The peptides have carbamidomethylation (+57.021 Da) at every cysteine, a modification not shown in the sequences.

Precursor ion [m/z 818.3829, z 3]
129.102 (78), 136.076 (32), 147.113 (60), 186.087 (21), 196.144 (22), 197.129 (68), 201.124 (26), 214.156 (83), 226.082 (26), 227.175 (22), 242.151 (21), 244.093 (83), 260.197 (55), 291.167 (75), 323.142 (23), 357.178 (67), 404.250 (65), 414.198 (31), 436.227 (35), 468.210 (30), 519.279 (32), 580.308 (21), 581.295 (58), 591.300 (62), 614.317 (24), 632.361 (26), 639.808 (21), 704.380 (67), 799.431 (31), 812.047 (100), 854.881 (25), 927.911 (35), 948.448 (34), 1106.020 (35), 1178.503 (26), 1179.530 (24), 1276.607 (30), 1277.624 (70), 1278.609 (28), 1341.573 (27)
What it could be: {"QLENLEQQKYDDEDISEDIK via the M+1 peak": 0.85}
Modified residues: none
Elemental formula: C103H162N26O43
Calculated monoisotopic mass: 2451.1289 Da
Intensity explained: 62%
Species: Homo sapiens
Neutral mass: 2452.127 Da (M+1 peak)
Residues the ladder does not order: Q1-L2, E3-L5, E6-K9, E13-D14, S16-D18
Peak labels: 812.05 precursor-H2O+++ | 244.09 int(EN) | 214.16 a2 | 129.10 y1-H2O | 357.18 int(LEN) | 704.38 y6 | 591.30 y5 | 147.11 y1 | 581.30 b5-NH3 | 260.20 y2 | 1106.02 y18++ | 927.91 y15++ | 948.45 y8 | 136.08 Imm-Y | 468.21 b4-NH3 | 1341.57 y11 | 201.12 int(IS) | 226.08 int(EN-H2O) | 1178.50 y10 | 854.88 y14-NH3++ | 580.31 b5-H2O | 242.15 b2

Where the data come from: The biological material was derived from Homo sapiens. Digestion was done with trypsin. Fragmentation type: HCD.